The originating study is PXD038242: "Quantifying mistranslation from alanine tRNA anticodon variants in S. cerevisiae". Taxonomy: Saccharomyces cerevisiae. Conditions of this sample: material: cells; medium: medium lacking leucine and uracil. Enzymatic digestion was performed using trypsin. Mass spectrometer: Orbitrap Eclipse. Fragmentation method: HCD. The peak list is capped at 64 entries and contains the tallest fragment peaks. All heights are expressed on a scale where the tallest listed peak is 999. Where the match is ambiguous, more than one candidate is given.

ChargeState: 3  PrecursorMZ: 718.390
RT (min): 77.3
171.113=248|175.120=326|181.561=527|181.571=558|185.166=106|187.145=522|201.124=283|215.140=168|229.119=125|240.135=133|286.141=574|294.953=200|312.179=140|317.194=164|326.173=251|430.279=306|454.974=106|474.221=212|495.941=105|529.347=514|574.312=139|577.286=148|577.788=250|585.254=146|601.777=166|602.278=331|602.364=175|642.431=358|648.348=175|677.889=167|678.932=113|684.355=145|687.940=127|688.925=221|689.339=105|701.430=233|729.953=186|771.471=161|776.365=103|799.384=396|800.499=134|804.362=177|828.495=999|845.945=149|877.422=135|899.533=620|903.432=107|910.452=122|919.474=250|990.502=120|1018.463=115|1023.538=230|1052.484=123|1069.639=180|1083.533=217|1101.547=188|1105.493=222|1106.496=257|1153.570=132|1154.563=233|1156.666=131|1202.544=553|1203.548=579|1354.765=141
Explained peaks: 175.120 (y1), 317.194 (y3), 430.279 (y4), 529.347 (y5), 642.431 (y6), 771.471 (y7), 828.495 (y8), 899.533 (y9), 1069.639 (y10), 1156.666 (y11), 1354.765 (y13), 677.889 (y13++), 215.140 (b2), 474.221 (b5), 684.355 (b7), 799.384 (b8), 187.145 (a2), 286.141 (int(PTS)), 326.173 (int(DPL))
Best match: TLGSDPLDPTSK(+42.01)AGEIVLAAR
Certainty: 0.99
Runners-up: none close
Monoisotopic mass: 2152.1376 Da | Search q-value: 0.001 | Protein match: Elongation factor 2 (EFT1, P32324) | Protein positions: 803-823 | Observed mass: 2152.148 Da | Specificity: one end was not made by the enzyme | Residues whose order the peaks leave open: T1-L2, G3-D5, P6-L7, P9-T10